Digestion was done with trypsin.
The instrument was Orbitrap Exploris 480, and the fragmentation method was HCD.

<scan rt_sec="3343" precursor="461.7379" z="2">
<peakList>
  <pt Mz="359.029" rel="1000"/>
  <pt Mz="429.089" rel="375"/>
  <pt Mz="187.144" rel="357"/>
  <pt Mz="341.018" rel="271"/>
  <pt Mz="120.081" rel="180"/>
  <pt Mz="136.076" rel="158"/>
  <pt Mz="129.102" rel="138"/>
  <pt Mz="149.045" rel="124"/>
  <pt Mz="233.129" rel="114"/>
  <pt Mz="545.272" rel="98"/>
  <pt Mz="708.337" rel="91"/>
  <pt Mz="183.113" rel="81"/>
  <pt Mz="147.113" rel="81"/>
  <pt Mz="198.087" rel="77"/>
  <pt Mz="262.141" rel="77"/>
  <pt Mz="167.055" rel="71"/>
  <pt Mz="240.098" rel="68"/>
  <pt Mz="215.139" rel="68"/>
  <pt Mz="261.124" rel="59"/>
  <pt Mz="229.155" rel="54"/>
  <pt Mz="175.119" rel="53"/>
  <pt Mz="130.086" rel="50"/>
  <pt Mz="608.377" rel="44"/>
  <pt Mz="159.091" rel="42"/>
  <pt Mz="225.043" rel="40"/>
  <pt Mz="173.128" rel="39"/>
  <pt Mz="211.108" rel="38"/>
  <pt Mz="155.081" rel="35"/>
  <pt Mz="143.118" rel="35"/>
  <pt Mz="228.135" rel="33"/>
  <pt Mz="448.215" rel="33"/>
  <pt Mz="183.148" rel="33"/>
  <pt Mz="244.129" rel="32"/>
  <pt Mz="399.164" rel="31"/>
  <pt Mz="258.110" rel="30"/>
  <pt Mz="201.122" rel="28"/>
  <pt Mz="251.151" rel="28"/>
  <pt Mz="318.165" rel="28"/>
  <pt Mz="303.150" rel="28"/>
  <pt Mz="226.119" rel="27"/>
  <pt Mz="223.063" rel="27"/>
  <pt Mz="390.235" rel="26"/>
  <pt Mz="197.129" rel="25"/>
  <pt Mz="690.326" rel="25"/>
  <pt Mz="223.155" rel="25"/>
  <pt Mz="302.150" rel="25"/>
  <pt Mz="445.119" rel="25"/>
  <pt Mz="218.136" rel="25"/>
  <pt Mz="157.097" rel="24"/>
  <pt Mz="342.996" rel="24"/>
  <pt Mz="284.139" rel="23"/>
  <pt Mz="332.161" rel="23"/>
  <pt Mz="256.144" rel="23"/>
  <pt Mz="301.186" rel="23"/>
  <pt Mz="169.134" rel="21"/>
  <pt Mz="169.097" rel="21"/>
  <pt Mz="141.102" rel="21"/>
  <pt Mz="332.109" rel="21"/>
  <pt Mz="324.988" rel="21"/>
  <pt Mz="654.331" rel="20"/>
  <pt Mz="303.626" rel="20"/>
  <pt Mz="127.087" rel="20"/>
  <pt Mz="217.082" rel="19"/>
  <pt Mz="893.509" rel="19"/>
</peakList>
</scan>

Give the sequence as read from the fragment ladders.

Precursor m/z = 461.7379, charge = 2+, neutral mass = 921.461 Da.

Start at 19.018 (water plus a proton) and follow the y series from the C-terminus:
y1 147.113: +128.095 = K
y2 262.141: +115.028 = D
y3 448.215: +186.074 = W
y4 545.272: +97.057 = P
y5 708.337: +163.065 = Y
Beyond the last y ion, up to the whole peptide (MH+): 214.13 = tentatively L/I + T, order unknown

The steps fix [214.13 Da]YPWDK, where a mass stands for residues that they leave open.

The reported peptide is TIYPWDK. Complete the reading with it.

- TI: calculated 214.132, observed 214.13
Peptide mass: 921.460 Da (calculated).

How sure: 98%
Annotation: 129.102 -> y1-H2O | 130.086 -> y1-NH3 | 136.076 -> imm. Y | 147.113 -> y1 | 159.091 -> imm. W | 187.144 -> a2 | 197.129 -> b2-H2O | 215.139 -> b2 | 244.129 -> y2-H2O | 262.141 -> y2 | 399.164 -> int(PWD) | 448.215 -> y3 | 545.272 -> y4 | 690.326 -> y5-H2O | 708.337 -> y5